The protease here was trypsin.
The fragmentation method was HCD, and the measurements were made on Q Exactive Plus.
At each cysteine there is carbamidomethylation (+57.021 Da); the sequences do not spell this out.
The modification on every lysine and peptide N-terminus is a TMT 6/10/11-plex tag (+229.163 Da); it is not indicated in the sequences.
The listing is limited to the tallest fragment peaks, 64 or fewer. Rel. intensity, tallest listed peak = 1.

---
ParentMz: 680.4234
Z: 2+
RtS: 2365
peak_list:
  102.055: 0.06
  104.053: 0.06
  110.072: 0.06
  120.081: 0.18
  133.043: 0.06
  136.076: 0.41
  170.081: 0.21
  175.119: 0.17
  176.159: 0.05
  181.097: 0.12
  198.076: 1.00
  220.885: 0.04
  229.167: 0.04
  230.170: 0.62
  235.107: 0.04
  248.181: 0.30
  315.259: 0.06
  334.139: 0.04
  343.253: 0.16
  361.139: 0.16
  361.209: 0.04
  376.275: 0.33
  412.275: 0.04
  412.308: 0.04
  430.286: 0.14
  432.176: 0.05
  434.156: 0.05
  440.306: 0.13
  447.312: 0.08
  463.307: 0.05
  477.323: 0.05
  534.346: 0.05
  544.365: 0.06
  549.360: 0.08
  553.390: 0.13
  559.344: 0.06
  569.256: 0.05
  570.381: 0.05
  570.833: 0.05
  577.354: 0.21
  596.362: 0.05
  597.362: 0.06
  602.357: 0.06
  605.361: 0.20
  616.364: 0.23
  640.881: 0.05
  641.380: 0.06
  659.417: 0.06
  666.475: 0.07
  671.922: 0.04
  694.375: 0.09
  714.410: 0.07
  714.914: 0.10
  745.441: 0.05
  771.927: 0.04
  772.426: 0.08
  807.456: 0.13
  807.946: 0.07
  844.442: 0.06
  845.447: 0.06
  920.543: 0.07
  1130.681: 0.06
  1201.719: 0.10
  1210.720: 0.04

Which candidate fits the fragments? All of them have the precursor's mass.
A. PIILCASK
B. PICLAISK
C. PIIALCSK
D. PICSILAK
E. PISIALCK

A. Looking at matched b and y ions, we get 9 for A, 4 for B, 6 for C, 4 for D and 3 for E.

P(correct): 0.99
Fragment annotation: 133.043 [imm. C(cam)], 230.170 [intact tag], 376.275 [y1], 412.308 [a2], 440.306 [b2], 463.307 [y2], 534.346 [y3], 553.390 [b3], 666.475 [b4], 694.375 [y4], 807.456 [y5], 920.543 [y6]